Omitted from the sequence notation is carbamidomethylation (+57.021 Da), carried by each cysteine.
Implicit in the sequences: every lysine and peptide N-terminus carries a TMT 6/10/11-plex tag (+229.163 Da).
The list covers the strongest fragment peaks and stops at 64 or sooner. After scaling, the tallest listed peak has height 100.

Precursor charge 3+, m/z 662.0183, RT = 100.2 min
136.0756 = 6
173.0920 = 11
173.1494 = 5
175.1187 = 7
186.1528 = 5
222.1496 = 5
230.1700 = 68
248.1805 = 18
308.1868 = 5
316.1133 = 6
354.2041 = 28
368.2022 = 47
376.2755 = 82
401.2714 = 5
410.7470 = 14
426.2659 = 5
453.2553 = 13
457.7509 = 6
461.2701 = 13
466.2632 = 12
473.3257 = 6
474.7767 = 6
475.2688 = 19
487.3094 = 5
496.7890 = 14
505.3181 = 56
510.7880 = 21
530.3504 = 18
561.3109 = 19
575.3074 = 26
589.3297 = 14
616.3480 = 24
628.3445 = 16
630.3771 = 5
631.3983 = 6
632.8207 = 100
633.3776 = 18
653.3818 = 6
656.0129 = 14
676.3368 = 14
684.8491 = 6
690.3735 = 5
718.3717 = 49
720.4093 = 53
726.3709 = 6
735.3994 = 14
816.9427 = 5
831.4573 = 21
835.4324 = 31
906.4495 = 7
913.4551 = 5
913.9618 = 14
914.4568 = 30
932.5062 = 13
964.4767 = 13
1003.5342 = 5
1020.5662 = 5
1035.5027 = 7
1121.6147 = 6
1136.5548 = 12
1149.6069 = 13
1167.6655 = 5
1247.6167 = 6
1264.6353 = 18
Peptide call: GRYEITAEDSQEK, very strong, 99%
PTMs: only the fixed ones
Elemental formula: C79[13C]8H140N20[15N]2O30
Error: +0.8 ppm
Cleavages seen: 10 of 12
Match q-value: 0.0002
Source protein: Phosphorylated adapter RNA export protein (PHAX, Q9H814)
Location: 217-229
Precursor neutral mass: 1983.033 Da
Order not fixed by the main ion series: G1-R2, Y3-E4
Fragment assignments: 136.0756 Y immonium; 173.0920 int TA; 222.1496 b2 2+; 230.1700 tag ion; 308.1868 y3-H2O 2+; 316.1133 int AED; 368.2022 b4 2+; 376.2755 y1; 426.2659 b2-NH3; 466.2632 b6-H2O 2+; 475.2688 b6 2+; 487.3094 y2-H2O; 505.3181 y2; 510.7880 b7 2+; 575.3074 b8 2+; 589.3297 b3-NH3; 616.3480 y3-NH3; 632.8207 b9 2+; 633.3776 y3; 656.0129 parent-H2O 3+; 676.3368 b10 2+; 718.3717 b4-NH3; 720.4093 y4; 735.3994 b4; 831.4573 b5-NH3; 835.4324 y5; 932.5062 b6-NH3; 964.4767 y6; 1003.5342 b7-NH3; 1020.5662 b7; 1121.6147 a8; 1136.5548 y8; 1149.6069 b8; 1247.6167 b9-NH3; 1264.6353 b9

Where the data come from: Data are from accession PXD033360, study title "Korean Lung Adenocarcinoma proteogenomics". Organism of origin: Homo sapiens. Sample details: material: lung tissue; clinical group: never-smoker lung adenocarcinoma without EGFR or ALK alteration; extract: tryptic peptides, high-pH reversed-phase fraction, global proteome; fraction: 19. Peptides were generated by digestion with trypsin. MS2 spectra: HCD, acquired on Q Exactive.